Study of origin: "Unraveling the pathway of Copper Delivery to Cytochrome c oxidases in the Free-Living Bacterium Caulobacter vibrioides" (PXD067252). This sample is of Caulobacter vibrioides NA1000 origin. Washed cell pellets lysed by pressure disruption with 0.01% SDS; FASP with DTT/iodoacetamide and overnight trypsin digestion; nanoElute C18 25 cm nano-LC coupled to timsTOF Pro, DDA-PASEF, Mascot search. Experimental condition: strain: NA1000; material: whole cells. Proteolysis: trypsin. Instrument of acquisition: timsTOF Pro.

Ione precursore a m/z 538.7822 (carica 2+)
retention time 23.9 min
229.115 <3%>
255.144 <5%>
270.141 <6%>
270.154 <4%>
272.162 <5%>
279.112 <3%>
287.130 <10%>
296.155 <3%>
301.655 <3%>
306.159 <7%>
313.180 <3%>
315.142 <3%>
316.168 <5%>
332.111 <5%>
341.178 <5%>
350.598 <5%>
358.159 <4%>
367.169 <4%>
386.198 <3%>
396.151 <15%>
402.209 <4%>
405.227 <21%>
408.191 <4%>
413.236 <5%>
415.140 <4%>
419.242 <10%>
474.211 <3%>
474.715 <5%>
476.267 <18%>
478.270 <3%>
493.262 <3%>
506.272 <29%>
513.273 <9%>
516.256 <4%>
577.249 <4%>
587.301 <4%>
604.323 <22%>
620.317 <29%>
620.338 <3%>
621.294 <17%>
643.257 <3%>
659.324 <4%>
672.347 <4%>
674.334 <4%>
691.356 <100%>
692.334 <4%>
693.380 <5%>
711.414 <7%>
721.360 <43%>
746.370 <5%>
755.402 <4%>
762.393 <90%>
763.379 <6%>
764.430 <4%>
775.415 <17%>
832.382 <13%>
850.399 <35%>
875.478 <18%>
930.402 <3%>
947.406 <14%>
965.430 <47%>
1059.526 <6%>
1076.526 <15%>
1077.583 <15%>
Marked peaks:
mz,ion
272.16,int LAS
306.16,y2
386.20,b4
405.23,y3
476.27,y4
587.30,y5-NH3
604.32,y5
674.33,y6-NH3
691.36,y6
762.39,y7
875.48,y8
Putative peptide: SNLASQAVMR 0.99
PTMs: none; Formula: C43H77N15O15S; Calculated mass: 1075.5444 Da; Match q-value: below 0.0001; Source protein: Ribosomal-protein-alanine acetyltransferase (CCNA_00213, A0A0H3C318); Protein positions: 133-142; Protein's organism: Caulobacter vibrioides; Neutral mass: 1075.550 Da; Order not shown by the fragments: S1-N2, M9-R10
Apparently also in the isolation window: IDETNSFPR, charge 2, m/z 539.76; its peaks: b3 358.16, y3 419.24, y4 506.27, y5 620.32, y6 721.36, y8 965.43